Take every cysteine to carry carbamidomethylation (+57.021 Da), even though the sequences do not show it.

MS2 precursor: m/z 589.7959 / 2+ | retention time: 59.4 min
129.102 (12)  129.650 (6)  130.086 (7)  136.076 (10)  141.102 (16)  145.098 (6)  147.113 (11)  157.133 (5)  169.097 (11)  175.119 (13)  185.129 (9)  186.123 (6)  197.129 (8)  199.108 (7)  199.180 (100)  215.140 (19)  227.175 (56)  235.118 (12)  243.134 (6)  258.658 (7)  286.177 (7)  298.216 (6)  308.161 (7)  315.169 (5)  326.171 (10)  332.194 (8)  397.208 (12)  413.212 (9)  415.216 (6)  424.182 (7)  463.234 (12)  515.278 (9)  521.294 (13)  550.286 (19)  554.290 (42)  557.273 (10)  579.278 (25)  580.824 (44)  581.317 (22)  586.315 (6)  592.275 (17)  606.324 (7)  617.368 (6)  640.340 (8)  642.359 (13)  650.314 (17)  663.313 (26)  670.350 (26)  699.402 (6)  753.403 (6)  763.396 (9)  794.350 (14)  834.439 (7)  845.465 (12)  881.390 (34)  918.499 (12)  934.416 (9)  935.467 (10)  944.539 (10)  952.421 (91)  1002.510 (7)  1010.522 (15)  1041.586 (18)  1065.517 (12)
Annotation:
y1-H2O 129.10
y1-NH3 130.09
y1 147.11
internal LA-CO 157.13
internal LA 185.13
y2-H2O 186.12
a2 199.18
b2 227.18
b3 298.22
y3-NH3 315.17
y3 332.19
y4 463.23
y5 592.28
y6 663.31
y7 794.35
y8 881.39
y9-H2O 934.42
y9 952.42
y10 1065.52
Peptide call: ILASMAEMQGK (0.99)
Calculated monoisotopic mass: 1177.5835 Da; Share of listed intensity explained: 44%; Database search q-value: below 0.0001; Source protein: Protein unc-84-like B (Sun2, G3I2J5); Species: Cricetulus griseus; Measured neutral mass: 1177.577 Da; Order taken from the database: Q9-G10
Probably co-isolated: EITALAPSTM[Oxidation]K, charge 2, m/z 589.31; its peaks: b2 243.13, b4 415.22, y5 579.28, y6 650.31, y8 834.44

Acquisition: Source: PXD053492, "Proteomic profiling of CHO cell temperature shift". The biological material was derived from Cricetulus griseus. The sample: strain: CHO-K1 (monoclonal antibody producing); material: cells; medium: SFM-II; treatment: 37 °C (no shift). Digestion enzyme: trypsin. Mass spectrometer: Orbitrap Eclipse. Fragmentation method: HCD.